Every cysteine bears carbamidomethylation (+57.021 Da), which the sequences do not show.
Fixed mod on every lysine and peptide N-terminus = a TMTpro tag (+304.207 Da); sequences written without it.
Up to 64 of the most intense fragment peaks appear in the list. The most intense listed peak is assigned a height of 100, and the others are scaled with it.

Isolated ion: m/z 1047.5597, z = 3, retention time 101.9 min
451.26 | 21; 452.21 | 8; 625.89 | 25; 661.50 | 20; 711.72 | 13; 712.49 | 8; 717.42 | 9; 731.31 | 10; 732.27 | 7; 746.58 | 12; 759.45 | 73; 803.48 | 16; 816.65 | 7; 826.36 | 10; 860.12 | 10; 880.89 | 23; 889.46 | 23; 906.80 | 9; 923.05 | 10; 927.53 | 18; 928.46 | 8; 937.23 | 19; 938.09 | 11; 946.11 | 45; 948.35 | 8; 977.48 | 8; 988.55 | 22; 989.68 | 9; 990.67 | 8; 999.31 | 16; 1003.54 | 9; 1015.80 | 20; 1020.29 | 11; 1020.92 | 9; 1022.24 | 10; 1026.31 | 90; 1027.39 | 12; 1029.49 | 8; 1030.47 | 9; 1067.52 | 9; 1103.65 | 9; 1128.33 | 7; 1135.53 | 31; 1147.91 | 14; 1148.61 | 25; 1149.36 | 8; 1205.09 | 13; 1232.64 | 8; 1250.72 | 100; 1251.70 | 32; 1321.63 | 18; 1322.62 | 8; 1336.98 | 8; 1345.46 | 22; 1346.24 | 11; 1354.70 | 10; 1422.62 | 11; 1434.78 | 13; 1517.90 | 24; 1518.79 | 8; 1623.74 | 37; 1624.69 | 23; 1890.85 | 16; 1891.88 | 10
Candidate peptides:
1) YGSYNVFWTSNPGLPLLTEM(ox)VK - secure
Modifications: oxidation on M20
Molecular formula: C134[13C]14H224N28[15N]4O40S
Monoisotopic mass: 3139.6549 Da
Error: +0.7 ppm
Intensity explained: 57%
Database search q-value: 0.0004
From protein: Mannosyl-oligosaccharide glucosidase (MOGS, Q13724)
Residues: 257-278
Species: Homo sapiens
Observed mass: 3139.657 Da
Annotated peaks: 451.26 -> y1; 452.21 -> y1 M+1; 625.89 -> y8^2+; 661.50 -> b8^2+; 759.45 -> y11^2+; 803.48 -> b11-H2O^2+; 816.65 -> y12^2+; 826.36 -> y4; 860.12 -> y13^2+; 889.46 -> b5; 927.53 -> y5; 928.46 -> y5 M+1; 946.11 -> b14^2+; 988.55 -> b6; 989.68 -> b6 M+1; 1003.54 -> y15^2+; 1135.53 -> b7; 1232.64 -> y8-H2O; 1250.72 -> y8; 1251.70 -> y8 M+1; 1321.63 -> b8; 1322.62 -> b8 M+1; 1422.62 -> b9; 1517.90 -> y11; 1518.79 -> y11 M+1; 1623.74 -> b11; 1624.69 -> b11 M+1; 1890.85 -> b14; 1891.88 -> b14 M+1

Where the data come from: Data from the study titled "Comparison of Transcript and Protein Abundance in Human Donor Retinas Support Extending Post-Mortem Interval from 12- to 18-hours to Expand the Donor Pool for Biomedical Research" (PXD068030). The biological material was derived from Homo sapiens. Experimental condition: material: retina (macular punch inferior to fovea); mixed in multiplex: post-mortem interval 12 h and 18 h, 7 donors; fraction: high pH fraction 34% acetonitrile. Proteins were subjected to digestion with trypsin. Acquired on Orbitrap Eclipse with CID. Fragment masses are of low resolution, good to about 0.5 m/z.